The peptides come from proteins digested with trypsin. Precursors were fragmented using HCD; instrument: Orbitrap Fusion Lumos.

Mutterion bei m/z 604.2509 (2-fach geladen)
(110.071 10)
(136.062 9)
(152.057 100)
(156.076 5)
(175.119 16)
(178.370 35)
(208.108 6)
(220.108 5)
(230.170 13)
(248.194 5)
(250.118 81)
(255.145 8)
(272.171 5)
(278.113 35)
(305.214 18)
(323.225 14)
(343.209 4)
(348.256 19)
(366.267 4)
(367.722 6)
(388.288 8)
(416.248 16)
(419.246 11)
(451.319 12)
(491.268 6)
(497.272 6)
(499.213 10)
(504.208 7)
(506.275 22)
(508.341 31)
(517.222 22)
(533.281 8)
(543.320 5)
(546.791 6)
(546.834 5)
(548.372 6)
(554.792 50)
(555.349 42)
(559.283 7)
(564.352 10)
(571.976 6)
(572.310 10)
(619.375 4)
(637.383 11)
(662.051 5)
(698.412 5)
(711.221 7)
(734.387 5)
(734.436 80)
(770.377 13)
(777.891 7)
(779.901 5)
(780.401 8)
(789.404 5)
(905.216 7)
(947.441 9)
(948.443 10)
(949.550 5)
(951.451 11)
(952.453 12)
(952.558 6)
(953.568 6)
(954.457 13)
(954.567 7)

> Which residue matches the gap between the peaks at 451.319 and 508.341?
Measured gap 57.022 versus residue mass 57.021: a match to glycine (G).

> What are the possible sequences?
(ac)-S(ph)S(ph)PPEGK(tmtpro)
Match confidence: 99%

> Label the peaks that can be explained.
734.436,y4
508.341,y2
305.214,cleaved tag
416.248,y5^2
451.319,y1
637.383,y3
367.722,y4^2
619.375,y3-H2O